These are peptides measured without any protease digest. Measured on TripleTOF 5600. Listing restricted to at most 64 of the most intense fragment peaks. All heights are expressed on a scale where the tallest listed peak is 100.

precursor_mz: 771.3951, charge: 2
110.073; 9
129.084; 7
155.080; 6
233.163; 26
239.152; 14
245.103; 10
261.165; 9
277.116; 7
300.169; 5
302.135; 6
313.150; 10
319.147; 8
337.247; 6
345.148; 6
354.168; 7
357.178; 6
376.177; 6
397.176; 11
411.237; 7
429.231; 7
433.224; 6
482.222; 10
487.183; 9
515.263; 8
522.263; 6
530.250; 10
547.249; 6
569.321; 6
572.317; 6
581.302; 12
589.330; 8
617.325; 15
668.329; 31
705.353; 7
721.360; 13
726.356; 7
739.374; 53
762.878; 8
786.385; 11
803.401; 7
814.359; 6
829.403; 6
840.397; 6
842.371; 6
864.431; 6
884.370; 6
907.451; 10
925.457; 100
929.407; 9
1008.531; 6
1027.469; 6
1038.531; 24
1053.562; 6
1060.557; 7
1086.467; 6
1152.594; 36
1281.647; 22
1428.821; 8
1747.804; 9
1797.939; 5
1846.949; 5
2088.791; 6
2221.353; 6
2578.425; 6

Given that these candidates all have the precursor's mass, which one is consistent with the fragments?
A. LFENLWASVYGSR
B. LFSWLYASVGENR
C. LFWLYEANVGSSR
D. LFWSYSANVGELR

Which one? A, LFENLWASVYGSR. The b and y ions that match come to 12 for A, 3 for B, 2 for C and 3 for D.

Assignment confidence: very high, 99%
Peaks accounted for: {"a2": 233.163, "b2": 261.165, "FE internal": 277.116, "LW internal": 300.169, "y3-NH3": 302.135, "ENL internal": 357.178, "y4": 482.222, "y5": 581.302, "a5": 589.330, "b5": 617.325, "y6": 668.329, "y7-H2O": 721.360, "y7": 739.374, "p-NH3(2+)": 762.878, "b6-NH3": 786.385, "b6": 803.401, "y8-H2O": 907.451, "y8": 925.457, "y9": 1038.531, "b9": 1060.557, "y10": 1152.594, "y11": 1281.647}